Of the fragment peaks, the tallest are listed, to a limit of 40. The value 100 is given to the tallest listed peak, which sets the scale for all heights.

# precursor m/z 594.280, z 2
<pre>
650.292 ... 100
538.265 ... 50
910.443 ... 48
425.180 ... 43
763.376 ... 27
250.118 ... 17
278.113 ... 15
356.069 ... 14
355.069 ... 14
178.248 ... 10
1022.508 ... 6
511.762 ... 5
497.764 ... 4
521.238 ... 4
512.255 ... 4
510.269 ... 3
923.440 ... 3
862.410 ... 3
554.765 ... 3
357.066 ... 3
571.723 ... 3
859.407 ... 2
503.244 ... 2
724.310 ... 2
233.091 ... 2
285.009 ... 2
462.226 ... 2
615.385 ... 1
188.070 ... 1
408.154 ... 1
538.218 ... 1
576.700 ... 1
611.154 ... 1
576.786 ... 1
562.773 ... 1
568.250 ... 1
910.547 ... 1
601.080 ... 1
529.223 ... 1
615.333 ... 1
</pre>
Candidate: NYFIPSHYF
Confidence in the match: 99%
Modified residues: none
Elemental formula: C60H74N12O14
Monoisotopic mass: 1186.5447 Da
Backbone bonds with an ion: 4 of 8
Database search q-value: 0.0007
Protein's organism: Homo sapiens
Observed mass: 1186.545 Da
Interpreted peaks: [(650.292, "y5"), (763.376, "y6"), (910.443, "y7"), (278.113, "b2"), (425.180, "b3"), (538.265, "b4"), (859.407, "b7"), (408.154, "b3-NH3"), (521.238, "b4-NH3"), (250.118, "a2"), (510.269, "a4")]

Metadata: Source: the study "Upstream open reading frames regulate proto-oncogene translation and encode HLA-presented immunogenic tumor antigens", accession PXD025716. Species sampled: Homo sapiens. Conditions of this sample: material: CD34-enriched hematopoietic progenitor cells from mobilized blood; clinical group: benign (no hematological malignancy); extract: HLA class I peptides (W6/32 immunoaffinity); method: nano-LC-MS/MS, Orbitrap Fusion Lumos, CID, positive. A protease was not used on the sample before the peptides were measured. Ion dissociation was performed by CID.